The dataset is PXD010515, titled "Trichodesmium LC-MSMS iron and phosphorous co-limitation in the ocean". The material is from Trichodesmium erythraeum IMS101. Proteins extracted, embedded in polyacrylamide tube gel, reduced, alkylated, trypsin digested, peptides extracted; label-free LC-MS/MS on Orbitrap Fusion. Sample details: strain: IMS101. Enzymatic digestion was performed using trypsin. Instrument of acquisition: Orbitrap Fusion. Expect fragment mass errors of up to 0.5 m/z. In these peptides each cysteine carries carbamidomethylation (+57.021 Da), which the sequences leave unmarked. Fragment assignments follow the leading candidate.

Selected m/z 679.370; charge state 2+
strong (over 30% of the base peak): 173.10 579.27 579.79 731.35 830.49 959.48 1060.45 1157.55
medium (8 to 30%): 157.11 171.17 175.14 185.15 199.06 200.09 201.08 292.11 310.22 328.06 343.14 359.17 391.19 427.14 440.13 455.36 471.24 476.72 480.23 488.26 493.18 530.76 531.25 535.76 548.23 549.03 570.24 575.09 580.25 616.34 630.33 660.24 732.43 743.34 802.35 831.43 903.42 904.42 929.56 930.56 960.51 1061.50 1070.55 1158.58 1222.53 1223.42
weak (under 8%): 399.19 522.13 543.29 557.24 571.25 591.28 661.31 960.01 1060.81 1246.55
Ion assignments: 157.11: y(1)-H2O, 173.10: a(2), 175.14: y(1), 201.08: b(2), 359.17: y(3), 399.19: b(4), 471.24: y(4)-NH3 or y(8)-H2O++, 480.23: y(8)++, 488.26: y(4), 530.76: y(9)++, 557.24: b(10)++, 579.27: y(10)++, 616.34: y(5), 731.35: y(6), 732.43: y(6) isotope, 830.49: y(7), 831.43: y(7) isotope, 959.48: y(8), 1060.45: y(9), 1157.55: y(10), 1158.58: y(10) isotope
Candidates:
1) SIPTEVDKEIAR, 0.99
Explained intensity: 50%
Backbone bonds with an ion: 10 of 11
Protein: Adenosylhomocysteinase (ahcY, Q111K6)
Residues: 386-397
Organism: Trichodesmium erythraeum
Precursor neutral mass: 1356.725 Da
Peptide ends: one end was not made by the enzyme
Order not shown by the fragments: S1-I2